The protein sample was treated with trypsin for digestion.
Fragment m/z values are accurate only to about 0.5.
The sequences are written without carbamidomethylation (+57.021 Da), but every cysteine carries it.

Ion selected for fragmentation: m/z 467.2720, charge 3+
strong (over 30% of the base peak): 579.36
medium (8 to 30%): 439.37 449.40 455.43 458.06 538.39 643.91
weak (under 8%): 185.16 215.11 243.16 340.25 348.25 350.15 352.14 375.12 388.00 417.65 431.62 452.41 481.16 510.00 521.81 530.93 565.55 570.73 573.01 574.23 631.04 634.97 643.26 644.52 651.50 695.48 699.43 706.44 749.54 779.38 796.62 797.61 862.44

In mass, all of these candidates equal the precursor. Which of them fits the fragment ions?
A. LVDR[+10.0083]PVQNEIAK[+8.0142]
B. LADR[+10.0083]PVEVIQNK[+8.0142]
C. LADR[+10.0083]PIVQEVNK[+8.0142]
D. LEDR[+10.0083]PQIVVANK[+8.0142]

Option D, LEDR[+10.0083]PQIVVANK[+8.0142]. b and y ion matches: 2 for A, 3 for B, 4 for C and 15 for D.

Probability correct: 99%
Peaks accounted for:
y4 439.37
y5 538.39
y6 651.50
y10++ 579.36
y11++ 643.91
b2 243.16
b6 749.54
b7 862.44
b9++ 530.93
a2 215.11